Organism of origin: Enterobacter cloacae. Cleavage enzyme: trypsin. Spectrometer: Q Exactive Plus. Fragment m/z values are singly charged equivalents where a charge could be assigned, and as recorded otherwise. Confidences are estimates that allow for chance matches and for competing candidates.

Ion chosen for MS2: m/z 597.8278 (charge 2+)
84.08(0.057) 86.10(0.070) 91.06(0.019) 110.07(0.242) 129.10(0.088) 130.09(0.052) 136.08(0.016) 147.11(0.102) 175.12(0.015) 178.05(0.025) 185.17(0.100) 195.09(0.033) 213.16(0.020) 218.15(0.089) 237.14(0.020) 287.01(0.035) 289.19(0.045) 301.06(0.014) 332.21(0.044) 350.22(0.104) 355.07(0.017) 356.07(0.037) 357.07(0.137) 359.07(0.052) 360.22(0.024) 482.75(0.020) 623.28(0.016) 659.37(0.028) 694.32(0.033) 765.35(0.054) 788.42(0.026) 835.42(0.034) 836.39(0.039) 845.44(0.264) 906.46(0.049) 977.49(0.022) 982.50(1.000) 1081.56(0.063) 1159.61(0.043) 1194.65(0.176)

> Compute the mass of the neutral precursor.
1193.641 Da = 2 × (m/z − 1.00728).

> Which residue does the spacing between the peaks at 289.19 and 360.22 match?
They sit 71.03 apart, and that matches alanine (A) (residue mass 71.04).

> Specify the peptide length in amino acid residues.
The peptide has 12 residues.

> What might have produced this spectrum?
LVHGEEGLAAAK
Conf.: firm, 99%

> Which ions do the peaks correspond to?
84.08 Imm-K-NH3; 86.10 Imm-L/I; 110.07 Imm-H; 129.10 y1-H2O; 130.09 y1-NH3; 147.11 y1; 185.17 a2; 195.09 int(HG); 213.16 b2; 218.15 y2; 237.14 int(VH); 289.19 y3; 332.21 b3-H2O; 350.22 b3; 360.22 y4; 482.75 y10-H2O++; 659.37 y7; 788.42 y8; 845.44 y9; 906.46 b9; 982.50 y10; 1081.56 y11; 1194.65 prec

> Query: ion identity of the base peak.
The signal at m/z 982.50 is annotated y10: the last 10 residues (HGEEGLAAAK), charge 1+.